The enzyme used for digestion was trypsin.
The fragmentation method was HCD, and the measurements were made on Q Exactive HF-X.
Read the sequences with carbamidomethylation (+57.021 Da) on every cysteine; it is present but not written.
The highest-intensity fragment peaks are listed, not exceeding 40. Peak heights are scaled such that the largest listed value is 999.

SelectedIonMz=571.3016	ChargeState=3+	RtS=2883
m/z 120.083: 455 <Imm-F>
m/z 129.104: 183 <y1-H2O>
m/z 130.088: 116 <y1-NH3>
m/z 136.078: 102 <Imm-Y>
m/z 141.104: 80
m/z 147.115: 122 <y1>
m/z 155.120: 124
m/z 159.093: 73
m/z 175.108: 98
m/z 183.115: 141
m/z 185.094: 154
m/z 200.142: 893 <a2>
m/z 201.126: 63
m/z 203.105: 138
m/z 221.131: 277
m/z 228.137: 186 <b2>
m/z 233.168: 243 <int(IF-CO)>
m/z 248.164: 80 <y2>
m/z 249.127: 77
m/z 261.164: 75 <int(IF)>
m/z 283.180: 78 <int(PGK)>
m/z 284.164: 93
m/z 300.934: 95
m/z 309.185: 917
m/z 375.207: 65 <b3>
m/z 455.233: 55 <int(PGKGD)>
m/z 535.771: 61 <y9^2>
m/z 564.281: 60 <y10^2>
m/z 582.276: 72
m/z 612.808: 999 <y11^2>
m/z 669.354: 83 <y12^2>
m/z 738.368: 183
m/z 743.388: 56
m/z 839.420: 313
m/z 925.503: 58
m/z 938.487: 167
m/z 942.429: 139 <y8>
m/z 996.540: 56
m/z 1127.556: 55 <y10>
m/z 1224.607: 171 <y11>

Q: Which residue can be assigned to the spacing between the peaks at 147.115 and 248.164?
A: It works out to 101.049, which fits threonine (T) (residue mass 101.048).

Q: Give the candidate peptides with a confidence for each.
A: NIFIPGKGDVMEYTK [0.99]

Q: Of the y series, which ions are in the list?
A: y1, y2, y8, y9, y10, y11 and y12.

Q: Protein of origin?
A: Ribonuclease J (rnj, A0AAW9K6W0, Carnobacterium maltaromaticum), residues 409 to 423.

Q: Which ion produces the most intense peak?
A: The signal at m/z 612.808 is annotated y11^2: the last 11 residues (PGKGDVMEYTK), charge 2+.